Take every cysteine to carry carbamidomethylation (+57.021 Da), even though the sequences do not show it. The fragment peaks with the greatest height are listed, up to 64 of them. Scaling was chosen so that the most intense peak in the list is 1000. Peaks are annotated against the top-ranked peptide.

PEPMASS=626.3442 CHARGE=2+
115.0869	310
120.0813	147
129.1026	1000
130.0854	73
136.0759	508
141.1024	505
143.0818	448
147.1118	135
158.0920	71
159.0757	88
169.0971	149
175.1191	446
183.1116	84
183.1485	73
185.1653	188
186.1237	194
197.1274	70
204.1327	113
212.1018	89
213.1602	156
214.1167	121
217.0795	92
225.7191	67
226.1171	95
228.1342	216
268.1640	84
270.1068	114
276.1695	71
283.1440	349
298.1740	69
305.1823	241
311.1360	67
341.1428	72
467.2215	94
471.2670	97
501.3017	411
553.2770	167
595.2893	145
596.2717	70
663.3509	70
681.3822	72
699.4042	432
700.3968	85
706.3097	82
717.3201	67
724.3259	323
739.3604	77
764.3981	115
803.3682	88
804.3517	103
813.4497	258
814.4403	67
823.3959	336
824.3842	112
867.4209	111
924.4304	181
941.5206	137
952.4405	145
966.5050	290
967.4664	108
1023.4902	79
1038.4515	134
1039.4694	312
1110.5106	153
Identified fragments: 120.0813 is immonium F | 129.1026 is y1-H2O | 130.0854 is y1-NH3 | 136.0759 is immonium Y | 147.1118 is y1 | 186.1237 is y2-H2O | 204.1327 is y2 | 283.1440 is a2 | 298.1740 is internal TPV | 305.1823 is y3 | 311.1360 is b2 | 471.2670 is y9++ | 501.3017 is y5 | 553.2770 is b4 | 681.3822 is y7-H2O | 699.4042 is y7 | 813.4497 is y8
Interpretation: YFKNPTPVTGK, almost certain, 99%
Chemical formula: C59H90N14O16; Calculated monoisotopic mass: 1250.6659 Da; Precursor mass error: +6.3 ppm; Matched intensity: 38%; Cleavages seen: 7 of 10; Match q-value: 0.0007; Measured neutral mass: 1250.674 Da

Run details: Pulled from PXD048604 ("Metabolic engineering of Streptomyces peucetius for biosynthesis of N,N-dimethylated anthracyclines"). Organism of origin: Streptomyces peucetius subsp. caesius. The peptides result from digestion with trypsin. Instrument: Q Exactive HF (fragmentation by HCD).